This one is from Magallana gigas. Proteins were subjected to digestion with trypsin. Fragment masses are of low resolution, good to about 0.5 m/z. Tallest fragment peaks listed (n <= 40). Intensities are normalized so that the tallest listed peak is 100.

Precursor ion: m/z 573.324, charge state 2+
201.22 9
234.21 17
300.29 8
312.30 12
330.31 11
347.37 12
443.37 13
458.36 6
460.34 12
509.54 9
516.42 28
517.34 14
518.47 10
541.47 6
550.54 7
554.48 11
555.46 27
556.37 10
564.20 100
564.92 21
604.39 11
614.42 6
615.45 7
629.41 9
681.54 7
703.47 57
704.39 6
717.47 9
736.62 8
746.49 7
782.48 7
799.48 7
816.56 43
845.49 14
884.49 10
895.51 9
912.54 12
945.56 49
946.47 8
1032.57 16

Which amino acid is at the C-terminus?
Lysine (K).

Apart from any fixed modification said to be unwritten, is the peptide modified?
No modification to report.

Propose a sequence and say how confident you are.
LSELENLLSK (0.99)

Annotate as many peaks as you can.
precursor-H2O++ (564.20); y6 (703.47); y8 (945.56); y7 (816.56); y2 (234.21); y9 (1032.57); b4 (443.37); b3-H2O (312.30); b8 (912.54); y3 (347.37); y4 (460.34); b3 or y3-NH3 (330.31); b8-NH3 (895.51); b2 (201.22); y8 isotope (946.47); b7-NH3 (782.48); y6 isotope (704.39)

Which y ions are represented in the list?
y2, y3, y4, y6, y7, y8 and y9.